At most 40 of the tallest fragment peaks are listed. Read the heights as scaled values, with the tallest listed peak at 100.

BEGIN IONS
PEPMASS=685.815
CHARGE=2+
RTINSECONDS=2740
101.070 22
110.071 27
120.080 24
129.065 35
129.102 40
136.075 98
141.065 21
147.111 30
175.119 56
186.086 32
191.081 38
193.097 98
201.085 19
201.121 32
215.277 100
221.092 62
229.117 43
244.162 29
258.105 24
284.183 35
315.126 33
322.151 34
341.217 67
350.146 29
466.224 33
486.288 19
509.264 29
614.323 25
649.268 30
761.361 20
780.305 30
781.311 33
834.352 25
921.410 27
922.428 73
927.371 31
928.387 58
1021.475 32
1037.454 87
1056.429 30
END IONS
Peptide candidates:
1) GYIDAQQEGFDK, 0.90
PTMs: none
Molecular formula: C60H87N15O22
Calculated mass: 1369.6150 Da
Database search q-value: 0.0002
Observed mass: 1369.615 Da
Peak assignments: 101.07 = immonium Q; 120.08 = immonium F; 129.10 = y1-H2O; 136.08 = immonium Y; 147.11 = y1; 193.10 = a2; 221.09 = b2; 922.43 = y8; 1037.45 = y9

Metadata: Digestion was done with trypsin. Note that the data were acquired on Q Exactive HF-X with HCD fragmentation.